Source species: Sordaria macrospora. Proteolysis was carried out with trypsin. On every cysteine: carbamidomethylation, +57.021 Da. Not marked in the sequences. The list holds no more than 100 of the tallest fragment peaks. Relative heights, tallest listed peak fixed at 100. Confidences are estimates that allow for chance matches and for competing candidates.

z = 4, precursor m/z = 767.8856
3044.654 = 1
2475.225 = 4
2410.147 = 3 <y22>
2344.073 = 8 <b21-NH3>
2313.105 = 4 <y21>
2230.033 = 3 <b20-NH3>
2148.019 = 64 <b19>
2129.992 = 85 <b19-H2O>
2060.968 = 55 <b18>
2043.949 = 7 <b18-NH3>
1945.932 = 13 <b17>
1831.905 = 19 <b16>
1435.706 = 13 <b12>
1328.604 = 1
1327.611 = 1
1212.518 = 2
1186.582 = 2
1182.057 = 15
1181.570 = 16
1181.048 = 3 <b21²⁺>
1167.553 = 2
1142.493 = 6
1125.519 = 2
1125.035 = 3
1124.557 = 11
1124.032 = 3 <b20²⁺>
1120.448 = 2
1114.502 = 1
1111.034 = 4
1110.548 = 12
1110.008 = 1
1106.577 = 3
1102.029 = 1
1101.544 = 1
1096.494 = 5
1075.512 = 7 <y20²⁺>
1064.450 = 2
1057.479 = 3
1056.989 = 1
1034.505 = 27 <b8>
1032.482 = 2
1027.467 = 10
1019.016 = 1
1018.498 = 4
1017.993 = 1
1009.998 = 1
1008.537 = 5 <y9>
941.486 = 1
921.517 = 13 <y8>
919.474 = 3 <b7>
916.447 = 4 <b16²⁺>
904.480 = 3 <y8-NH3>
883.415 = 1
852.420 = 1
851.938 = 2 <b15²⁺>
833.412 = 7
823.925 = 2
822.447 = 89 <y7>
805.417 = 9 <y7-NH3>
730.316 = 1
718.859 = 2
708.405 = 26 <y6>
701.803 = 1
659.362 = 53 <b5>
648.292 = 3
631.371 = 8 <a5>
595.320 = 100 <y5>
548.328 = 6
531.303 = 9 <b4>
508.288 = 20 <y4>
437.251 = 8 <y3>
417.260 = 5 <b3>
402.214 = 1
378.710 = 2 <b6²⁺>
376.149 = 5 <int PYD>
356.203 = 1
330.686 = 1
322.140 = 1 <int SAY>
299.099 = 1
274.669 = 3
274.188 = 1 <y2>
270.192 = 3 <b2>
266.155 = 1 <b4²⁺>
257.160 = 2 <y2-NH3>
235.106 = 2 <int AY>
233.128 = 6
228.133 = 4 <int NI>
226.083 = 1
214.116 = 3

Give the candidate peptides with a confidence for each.
* RLFNQPYDGSTRPLGENDSVNISAYVR (high)

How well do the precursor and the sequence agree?
Calc. m/z 767.8851, error +0.7 ppm.

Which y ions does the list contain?
y2, y3, y4, y5, y6, y7, y8, y9, y20, y21 and y22.